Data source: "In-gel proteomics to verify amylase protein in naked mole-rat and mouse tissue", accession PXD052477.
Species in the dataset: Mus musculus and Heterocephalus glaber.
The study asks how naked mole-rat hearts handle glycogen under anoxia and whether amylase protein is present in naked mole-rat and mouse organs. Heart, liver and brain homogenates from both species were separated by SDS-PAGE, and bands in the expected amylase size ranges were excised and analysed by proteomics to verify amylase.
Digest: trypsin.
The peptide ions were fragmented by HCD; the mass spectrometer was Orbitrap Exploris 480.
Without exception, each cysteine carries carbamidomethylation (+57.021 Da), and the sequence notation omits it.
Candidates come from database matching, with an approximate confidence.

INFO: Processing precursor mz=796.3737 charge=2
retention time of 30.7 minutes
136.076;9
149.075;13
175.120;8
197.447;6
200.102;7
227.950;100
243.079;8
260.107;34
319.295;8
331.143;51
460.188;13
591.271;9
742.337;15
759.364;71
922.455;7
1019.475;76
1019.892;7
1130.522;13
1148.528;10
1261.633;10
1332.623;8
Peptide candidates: {"MQALEPYPANENSK": "90%"}
Calculated mass: 1590.7348 Da | Precursor error: -1.2 ppm | Intensity explained: 64% | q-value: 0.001 | Neutral mass: 1590.733 Da | Order not shown by the fragments: M1-Q2, P6-Y7, P8-A9, N10-K14
Peak annotations:
m/z 136.076: immonium Y
m/z 200.102: int QA
m/z 243.079: b2-NH3
m/z 260.107: b2
m/z 331.143: b3
m/z 591.271: y5
m/z 742.337: y7-NH3
m/z 759.364: y7
m/z 1019.475: y9
m/z 1130.522: y10-H2O
m/z 1148.528: y10
m/z 1332.623: y12